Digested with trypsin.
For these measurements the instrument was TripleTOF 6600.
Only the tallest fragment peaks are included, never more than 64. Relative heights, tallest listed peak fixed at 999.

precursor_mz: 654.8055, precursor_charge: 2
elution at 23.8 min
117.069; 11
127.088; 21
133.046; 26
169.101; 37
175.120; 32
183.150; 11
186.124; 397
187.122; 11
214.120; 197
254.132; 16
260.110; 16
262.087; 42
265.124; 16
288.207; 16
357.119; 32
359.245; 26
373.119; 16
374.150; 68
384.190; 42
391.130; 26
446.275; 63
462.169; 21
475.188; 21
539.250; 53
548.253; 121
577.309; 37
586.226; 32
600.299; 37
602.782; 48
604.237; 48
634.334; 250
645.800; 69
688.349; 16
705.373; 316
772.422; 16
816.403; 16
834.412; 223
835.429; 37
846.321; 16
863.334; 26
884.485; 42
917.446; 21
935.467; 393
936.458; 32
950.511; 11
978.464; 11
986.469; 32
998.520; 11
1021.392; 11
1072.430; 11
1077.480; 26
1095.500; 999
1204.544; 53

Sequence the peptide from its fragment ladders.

Taking the precursor at m/z 654.8055 with its charge of 2+, we get a neutral mass of 1307.596 Da.

Take water plus a proton (19.018) as the start and read the y series from the C-terminus:
y1 175.120: +156.102 = R
y2 288.207: +113.087 = L/I
y3 359.245: +71.038 = A
y4 446.275: +87.030 = S
y5 577.309: +131.034 = M
y6 634.334: +57.025 = G
y7 705.373: +71.039 = A
y8 834.412: +129.039 = E
y9 935.467: +101.055 = T
y10 1095.500: +160.033 = C(+57.02)
Last y ion to MH+: 213.10 = a gap that could be G + R, or N + V

b-ion ladder, read starting at the N-terminus, from a single proton (1.007):
b2 214.120: +213.113 = a gap that could be G + R, or N + V
b3 374.150: +160.030 = C(+57.02)
b4 475.188: +101.038 = T
b5 604.237: +129.049 = E
b? 863.334: +259.097 = a gap that could be C(+57.02) + V, or M + Q
b? 1021.392: +158.058 = a gap that could be A + S, or G + T
From the last b ion to the whole peptide (MH+ - H2O): 269.20 = a gap that could be L/I + R

That gives (213.113 Da)C[+57.0215]TEAGMSALR; these steps do not settle the rest. Any L could be I.

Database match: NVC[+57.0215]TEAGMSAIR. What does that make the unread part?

213.113: NV, 213.111 by calculation
Calculated mass 1307.596 Da; observed 1307.596 Da.

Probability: 99%
Ions assigned: y1 = 175.120; y2 = 288.207; y3 = 359.245; y4 = 446.275; y5 = 577.309; y6 = 634.334; y7 = 705.373; y8 = 834.412; y9 = 935.467; y10 = 1095.500; y10++ = 548.253; b2 = 214.120; b3 = 374.150; b4 = 475.188; b5 = 604.237; b8 = 863.334; b10 = 1021.392; y7-NH3 = 688.349; y8-H2O = 816.403; y9-H2O = 917.446; y10-H2O = 1077.480; y10-H2O++ = 539.250; b3-NH3 = 357.119; b5-H2O = 586.226; b8-NH3 = 846.321; a2 = 186.124; precursor-H2O++ = 645.800; internal C[+57.0215]T = 262.087; internal C[+57.0215]TE-H2O = 373.119; internal C[+57.0215]TE = 391.130; internal C[+57.0215]TEA = 462.169